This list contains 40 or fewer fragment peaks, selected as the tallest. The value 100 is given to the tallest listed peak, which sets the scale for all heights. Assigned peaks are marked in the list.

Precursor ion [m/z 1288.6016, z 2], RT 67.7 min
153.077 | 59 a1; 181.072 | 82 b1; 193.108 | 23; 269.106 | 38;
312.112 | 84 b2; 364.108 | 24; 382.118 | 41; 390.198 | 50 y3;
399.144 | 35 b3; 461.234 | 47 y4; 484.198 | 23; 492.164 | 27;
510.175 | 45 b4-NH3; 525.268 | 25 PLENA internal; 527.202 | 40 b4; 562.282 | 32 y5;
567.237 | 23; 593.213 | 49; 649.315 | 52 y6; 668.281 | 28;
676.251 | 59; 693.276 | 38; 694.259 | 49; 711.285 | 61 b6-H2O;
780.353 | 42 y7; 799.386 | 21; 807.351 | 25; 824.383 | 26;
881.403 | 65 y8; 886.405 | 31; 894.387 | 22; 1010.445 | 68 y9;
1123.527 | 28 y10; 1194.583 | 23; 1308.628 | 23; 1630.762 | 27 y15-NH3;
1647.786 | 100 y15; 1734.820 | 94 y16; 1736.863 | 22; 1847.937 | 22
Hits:
#1 [+43.0058]-HMSQTTISPLENAIETMSTANEK, probability 99%
PTMs: carbamylation on the N-terminus
Precursor error: -0.3 ppm
Share of listed intensity explained: 62%
Protein match: Dedicator of cytokinesis protein 2 (DOCK2, Q92608)
Protein positions: 1486-1508
Species: Homo sapiens
Neutral mass: 2575.189 Da

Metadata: The sample was taken from Homo sapiens. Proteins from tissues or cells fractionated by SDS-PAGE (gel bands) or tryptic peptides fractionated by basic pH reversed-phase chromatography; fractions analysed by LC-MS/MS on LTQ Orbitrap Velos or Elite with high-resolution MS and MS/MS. Sample conditions: clinical group: histologically normal; time: adult; material: monocytes; extract: basic reversed-phase peptide fractionation; method: basic reversed-phase fractionation, LTQ Orbitrap Elite; fraction: 15. These are HCD spectra.